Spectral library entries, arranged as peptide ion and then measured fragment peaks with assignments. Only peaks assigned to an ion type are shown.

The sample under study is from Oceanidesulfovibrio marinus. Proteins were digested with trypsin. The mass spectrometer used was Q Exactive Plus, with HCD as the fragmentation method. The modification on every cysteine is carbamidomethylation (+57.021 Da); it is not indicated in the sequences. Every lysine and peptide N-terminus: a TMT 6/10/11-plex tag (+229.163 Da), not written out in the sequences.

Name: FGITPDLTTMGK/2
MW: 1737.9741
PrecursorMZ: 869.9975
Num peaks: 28
213.087 4 internal PD
230.170 100 cleaved tag
326.171 4 internal PDL
349.243 20 a1
376.275 24 y1
377.238 48 b1
433.297 43 y2
434.260 40 b2
519.349 28 a3
547.344 78 b3
564.337 18 y3
620.397 11 a4
630.382 4 b4-H2O
648.392 84 b4
665.386 18 y4
766.432 15 y5
860.472 47 b6
860.989 19 p-H2O(2+)
879.516 45 y6
973.557 8 b7
994.548 4 y7
1074.604 7 b8
1091.597 80 y8
1175.652 6 b9
1192.643 32 y9
1305.728 4 y10
1306.700 7 b10
1362.749 21 y11
Reliability: 99%

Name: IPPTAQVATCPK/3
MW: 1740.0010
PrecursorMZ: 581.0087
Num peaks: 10
101.071 4 imm(Q)
230.170 95 cleaved tag
343.254 6 b1
376.275 100 y1
473.328 32 y2
638.408 11 b4
709.445 7 b5
734.405 7 y4
805.440 6 y5
837.502 6 b6
Reliability: 99%

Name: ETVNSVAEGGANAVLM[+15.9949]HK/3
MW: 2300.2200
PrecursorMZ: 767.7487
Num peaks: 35
110.071 18 imm(H)
186.087 17 internal GGA
230.170 67 cleaved tag
257.171 35 y2(2+)
298.689 18 y3-CH4SO(2+)
300.130 12 internal GGAN
330.688 24 y3(2+)
355.231 14 y4-CH4SO(2+)
359.212 15 b1
376.275 84 y1
387.230 26 y4(2+)
404.765 12 y5-CH4SO(2+)
436.765 25 y5(2+)
472.284 11 y6(2+)
513.334 100 y2
529.306 15 y7(2+)
559.329 18 b3
596.371 55 y3-CH4SO
621.846 12 y10(2+)
660.369 41 y3
673.371 22 b4
709.455 63 y4-CH4SO
742.391 21 b5-H2O
760.403 40 b5
762.070 36 p-NH3(3+)
773.453 55 y4
808.522 21 y5-CH4SO
841.459 12 b6-H2O
859.472 63 b6
872.524 19 y5
930.509 42 b7
1057.603 11 y7
1059.551 38 b8
1116.572 13 b9
1244.629 15 b11
Reliability: 99%